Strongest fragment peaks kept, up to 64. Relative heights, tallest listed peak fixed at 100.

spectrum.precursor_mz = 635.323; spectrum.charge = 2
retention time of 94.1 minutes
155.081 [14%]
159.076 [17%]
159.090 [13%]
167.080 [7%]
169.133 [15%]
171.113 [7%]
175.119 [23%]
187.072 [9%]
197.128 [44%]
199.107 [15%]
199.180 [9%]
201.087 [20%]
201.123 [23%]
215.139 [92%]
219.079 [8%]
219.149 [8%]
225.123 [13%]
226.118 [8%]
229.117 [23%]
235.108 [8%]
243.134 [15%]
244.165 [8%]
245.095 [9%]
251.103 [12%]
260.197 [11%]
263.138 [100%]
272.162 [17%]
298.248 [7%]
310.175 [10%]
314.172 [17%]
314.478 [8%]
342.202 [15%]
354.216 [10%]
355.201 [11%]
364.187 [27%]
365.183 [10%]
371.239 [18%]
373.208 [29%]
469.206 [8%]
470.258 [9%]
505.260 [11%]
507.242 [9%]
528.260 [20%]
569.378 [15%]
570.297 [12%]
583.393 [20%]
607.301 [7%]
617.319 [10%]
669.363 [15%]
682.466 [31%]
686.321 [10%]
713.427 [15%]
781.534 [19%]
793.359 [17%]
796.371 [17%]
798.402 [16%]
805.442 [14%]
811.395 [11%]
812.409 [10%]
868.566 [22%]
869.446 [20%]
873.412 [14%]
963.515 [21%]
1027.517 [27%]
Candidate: EIGTAEVM[Oxidation]LYK, 99%
Modified residues: oxidation on M8; Monoisotopic mass: 1268.6322 Da; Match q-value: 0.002; Taxon: Aquifex aeolicus; Observed mass: 1268.631 Da
Annotated peaks:
- a2, 215.139
- y9, 1027.517
- y9-CH4SO, 963.515
- y7, 869.446
- a3, 272.162
- y6, 798.402
- y5, 669.363
- b2, 243.134
- y7-CH4SO, 805.442
- b2-H2O, 225.123
- y4, 570.297
- y9-H2O^2+, 505.260
- y2, 310.175
Probable co-eluting peptide: VGNESVVLVPVR (2+), giving y1 175.119, y3 371.239, y5 583.393, y7 781.534, y8 868.566

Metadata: Source species: Aquifex aeolicus. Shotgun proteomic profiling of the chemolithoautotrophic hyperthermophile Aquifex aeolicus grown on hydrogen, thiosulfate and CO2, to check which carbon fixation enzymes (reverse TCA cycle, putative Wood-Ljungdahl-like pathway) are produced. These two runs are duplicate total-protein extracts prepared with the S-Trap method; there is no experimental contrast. Experimental condition: strain: VF5; material: cells; medium: SME mineral medium with thiosulfate under H2/CO2; time: late exponential phase; extract: total protein extract (5% SDS), S-Trap digestion. For digestion, trypsin was used. Mass spectrometer Q Exactive, fragmentation HCD.